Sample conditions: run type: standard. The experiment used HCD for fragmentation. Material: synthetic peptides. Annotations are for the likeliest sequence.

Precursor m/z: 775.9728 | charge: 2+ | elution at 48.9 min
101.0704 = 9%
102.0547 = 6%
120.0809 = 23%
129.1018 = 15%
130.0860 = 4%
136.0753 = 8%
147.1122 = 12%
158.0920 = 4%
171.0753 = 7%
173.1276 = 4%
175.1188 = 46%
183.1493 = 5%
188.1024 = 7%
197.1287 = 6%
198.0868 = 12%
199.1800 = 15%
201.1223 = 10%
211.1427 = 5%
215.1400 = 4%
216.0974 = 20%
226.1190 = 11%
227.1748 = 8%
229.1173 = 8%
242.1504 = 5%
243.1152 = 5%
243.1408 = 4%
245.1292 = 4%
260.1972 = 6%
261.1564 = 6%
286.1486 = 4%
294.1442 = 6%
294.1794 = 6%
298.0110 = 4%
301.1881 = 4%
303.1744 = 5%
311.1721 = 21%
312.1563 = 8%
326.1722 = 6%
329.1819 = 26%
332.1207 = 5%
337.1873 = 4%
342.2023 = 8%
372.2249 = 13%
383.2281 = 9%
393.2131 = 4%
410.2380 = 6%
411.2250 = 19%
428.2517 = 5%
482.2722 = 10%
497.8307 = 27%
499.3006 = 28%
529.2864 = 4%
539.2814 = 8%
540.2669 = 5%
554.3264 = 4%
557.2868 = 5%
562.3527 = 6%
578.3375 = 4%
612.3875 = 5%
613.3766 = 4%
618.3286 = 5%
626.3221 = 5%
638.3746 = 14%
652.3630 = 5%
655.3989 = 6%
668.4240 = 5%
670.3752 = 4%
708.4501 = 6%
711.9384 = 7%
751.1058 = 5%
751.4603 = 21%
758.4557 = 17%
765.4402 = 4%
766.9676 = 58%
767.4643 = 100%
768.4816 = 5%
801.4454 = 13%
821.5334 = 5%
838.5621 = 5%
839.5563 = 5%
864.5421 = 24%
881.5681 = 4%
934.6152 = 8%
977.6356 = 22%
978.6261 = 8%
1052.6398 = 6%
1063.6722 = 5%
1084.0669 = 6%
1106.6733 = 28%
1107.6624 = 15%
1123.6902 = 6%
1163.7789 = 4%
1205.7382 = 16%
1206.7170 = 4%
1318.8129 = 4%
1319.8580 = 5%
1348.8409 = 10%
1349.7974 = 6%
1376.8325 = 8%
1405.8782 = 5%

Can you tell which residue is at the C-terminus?
R, that is, arginine.

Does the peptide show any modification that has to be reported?
No modifications to list.

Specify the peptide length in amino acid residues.
The peptide has 13 residues.

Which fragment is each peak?
101.07 [a1], 102.05 [imm E], 158.09 [y1-NH3], 173.13 [internal SL-CO], 175.12 [y1], 188.10 [a2], 197.13 [internal PV], 198.09 [b2-H2O], 199.18 [internal LL-CO], 201.12 [internal SL], 216.10 [b2], 227.17 [internal LL], 229.12 [internal VE], 286.15 [y2-NH3], 301.19 [a3], 303.17 [y2], 311.17 [b3-H2O], 312.16 [b3-NH3], 329.18 [b3], 342.20 [internal LVE], 410.24 [b4-H2O], 411.23 [b4-NH3], 428.25 [b4], 482.27 [y4-NH3], 497.83 [y8²⁺], 499.30 [y4], 539.28 [b5-H2O], 540.27 [b5-NH3], 557.29 [b5], 562.35 [y9²⁺], 638.37 [y5-NH3], 652.36 [b6-H2O], 655.40 [y5], 668.42 [y11²⁺], 670.38 [b6], 711.94 [y12²⁺], 751.46 [y6-NH3], 765.44 [b7-H2O], 766.97 [precursor-H2O²⁺], 767.46 [precursor-NH3²⁺], 768.48 [y6], 864.54 [y7-NH3], 881.57 [y7], 977.64 [y8-NH3], 1052.64 [b9], 1106.67 [y9-NH3], 1123.69 [y9], 1205.74 [y10-NH3], 1318.81 [y11-NH3], 1376.83 [b12], 1405.88 [y12-NH3]

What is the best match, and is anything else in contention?
QSLVELLIRPVQR
Conf.: 0.99
Not ruled out: n/a